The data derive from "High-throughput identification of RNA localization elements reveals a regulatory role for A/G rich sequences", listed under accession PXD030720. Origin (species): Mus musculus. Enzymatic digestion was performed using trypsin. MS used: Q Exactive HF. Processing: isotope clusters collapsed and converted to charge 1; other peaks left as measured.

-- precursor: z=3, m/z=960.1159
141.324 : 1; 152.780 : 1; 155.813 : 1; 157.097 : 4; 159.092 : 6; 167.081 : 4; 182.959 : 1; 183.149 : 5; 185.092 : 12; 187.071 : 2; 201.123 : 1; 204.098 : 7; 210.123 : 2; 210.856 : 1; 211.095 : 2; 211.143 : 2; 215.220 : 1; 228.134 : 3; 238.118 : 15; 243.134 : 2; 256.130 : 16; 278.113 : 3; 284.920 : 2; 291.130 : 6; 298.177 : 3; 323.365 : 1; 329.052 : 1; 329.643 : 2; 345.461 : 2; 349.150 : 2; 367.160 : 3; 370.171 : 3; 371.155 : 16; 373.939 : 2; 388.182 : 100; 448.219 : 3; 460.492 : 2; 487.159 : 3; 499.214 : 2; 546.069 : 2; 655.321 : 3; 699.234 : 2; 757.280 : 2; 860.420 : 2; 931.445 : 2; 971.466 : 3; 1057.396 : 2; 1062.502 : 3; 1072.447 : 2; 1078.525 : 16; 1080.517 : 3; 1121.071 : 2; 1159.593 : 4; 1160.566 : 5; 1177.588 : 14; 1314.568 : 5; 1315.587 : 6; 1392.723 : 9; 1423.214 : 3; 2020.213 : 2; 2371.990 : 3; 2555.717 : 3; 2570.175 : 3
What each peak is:
157.097 int(PS-CO)
159.092 W immonium
167.081 int(PS-H2O)
183.149 int(PI-CO)
185.092 int(PS)
187.071 y2-NH3
201.123 int(TV)
204.098 y2
211.143 int(PI)
238.118 int(PSA-H2O)
243.134 int(LE)
256.130 int(PSA)
278.113 int(YN)
291.130 y3
298.177 int(PIS)
370.171 y4-H2O
371.155 y4-NH3
388.182 y4
448.219 b4
499.214 y5-H2O
655.321 int(PISGWN)
860.420 b8
931.445 b9
1078.525 b10
1160.566 b11-NH3
1177.588 b11
Rank 1: IGYNPDTVAFVPISGWNGDNMLEPSAN, fairly high, 90%
Modified residues: none | Elemental formula: C128H188N32O42S | Monoisotopic mass: 2877.3280 Da | Share of listed intensity explained: 73% | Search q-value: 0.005 | Protein match: Elongation factor 1-alpha 1 (Eef1a1, P10126) | Protein positions: 181-207 | Taxon: Mus musculus | Peptide ends: one end was not made by the enzyme | Residues whose order the peaks leave open: I1-N4, P5-V8, P12-E23, A26-N27